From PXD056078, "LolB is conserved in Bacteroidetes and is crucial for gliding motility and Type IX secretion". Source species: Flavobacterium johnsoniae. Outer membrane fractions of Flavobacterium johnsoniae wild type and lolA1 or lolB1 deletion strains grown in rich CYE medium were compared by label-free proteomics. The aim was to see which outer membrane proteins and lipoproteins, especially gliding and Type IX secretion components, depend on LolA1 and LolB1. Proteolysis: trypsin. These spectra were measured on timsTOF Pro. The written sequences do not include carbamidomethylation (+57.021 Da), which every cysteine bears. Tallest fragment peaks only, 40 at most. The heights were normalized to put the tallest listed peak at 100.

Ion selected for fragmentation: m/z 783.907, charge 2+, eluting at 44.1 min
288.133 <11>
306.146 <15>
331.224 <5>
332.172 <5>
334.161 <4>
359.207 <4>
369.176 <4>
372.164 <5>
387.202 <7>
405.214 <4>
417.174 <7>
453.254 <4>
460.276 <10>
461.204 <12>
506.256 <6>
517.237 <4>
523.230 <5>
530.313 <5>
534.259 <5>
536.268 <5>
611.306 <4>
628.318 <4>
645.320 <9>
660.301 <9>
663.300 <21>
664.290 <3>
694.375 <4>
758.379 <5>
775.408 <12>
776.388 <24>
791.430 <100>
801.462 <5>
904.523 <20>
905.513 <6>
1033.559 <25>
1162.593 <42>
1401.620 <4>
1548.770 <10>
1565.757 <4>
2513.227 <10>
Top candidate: GFTVEEIPYAEIAK
Conf.: 99%
Formula: C73H111N15O23 | Theoretical neutral mass: 1565.7977 Da | Neutral mass: 1565.799 Da
Identified fragments:
288.133 <11> "b3-H2O"
306.146 <15> "b3"
331.224 <5> "?"
332.172 <5> "?"
334.161 <4> "?"
359.207 <4> "?"
369.176 <4> "?"
372.164 <5> "?"
387.202 <7> "b4-H2O"
405.214 <4> "b4"
417.174 <7> "?"
453.254 <4> "?"
460.276 <10> "y4"
461.204 <12> "internal PYAE"
506.256 <6> "?"
517.237 <4> "?"
523.230 <5> "?"
530.313 <5> "?"
534.259 <5> "b5"
536.268 <5> "?"
611.306 <4> "?"
628.318 <4> "?"
645.320 <9> "?"
660.301 <9> "?"
663.300 <21> "b6"
664.290 <3> "?"
694.375 <4> "y6"
758.379 <5> "b7-H2O"
775.408 <12> "precursor-NH3(2+)"
776.388 <24> "b7"
791.430 <100> "y7"
801.462 <5> "?"
904.523 <20> "y8"
905.513 <6> "?"
1033.559 <25> "y9"
1162.593 <42> "y10"
1401.620 <4> "?"
1548.770 <10> "?"
1565.757 <4> "?"
2513.227 <10> "?"